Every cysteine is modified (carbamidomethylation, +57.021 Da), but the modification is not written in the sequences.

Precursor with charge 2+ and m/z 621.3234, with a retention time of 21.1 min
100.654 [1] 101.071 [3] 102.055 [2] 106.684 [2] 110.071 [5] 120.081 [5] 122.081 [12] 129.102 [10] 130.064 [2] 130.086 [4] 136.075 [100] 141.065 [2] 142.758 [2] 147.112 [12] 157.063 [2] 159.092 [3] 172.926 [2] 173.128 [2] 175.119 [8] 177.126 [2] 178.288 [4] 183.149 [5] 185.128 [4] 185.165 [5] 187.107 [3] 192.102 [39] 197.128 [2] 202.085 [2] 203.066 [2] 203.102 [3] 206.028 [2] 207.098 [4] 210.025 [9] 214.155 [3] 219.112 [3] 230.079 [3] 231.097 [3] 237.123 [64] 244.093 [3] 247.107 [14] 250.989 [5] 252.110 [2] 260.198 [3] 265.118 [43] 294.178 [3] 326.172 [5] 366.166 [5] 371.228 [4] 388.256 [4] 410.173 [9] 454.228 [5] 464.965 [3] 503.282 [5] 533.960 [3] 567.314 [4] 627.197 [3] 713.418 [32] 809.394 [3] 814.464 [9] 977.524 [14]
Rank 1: YTYTPIDQLK
Probability: 99%
Modifications: none; Error: -1.4 ppm; Explained intensity: 67%; Backbone bonds with an ion: 7 of 9; Measured neutral mass: 1240.632 Da; Residues the ladder does not order: Y1-T2, P5-I6
Fragment ions:
101.071 imm. Q
129.102 y1-H2O
130.086 y1-NH3
136.075 imm. Y
147.112 y1
237.123 a2
244.093 internal-DQ
247.107 b2-H2O
260.198 y2
265.118 b2
326.172 internal-PID
366.166 internal-TYT
371.228 y3-NH3
388.256 y3
410.173 b3-H2O
454.228 internal-PIDQ
503.282 y4
567.314 internal-PIDQL
713.418 y6
814.464 y7
977.524 y8

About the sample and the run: This one is from Xenopus laevis. Recorded for this sample: material: egg extract replicating chromatin; fraction: band 08. Proteins were proteolysed with trypsin. Mass spectrometer used: Orbitrap Fusion Lumos.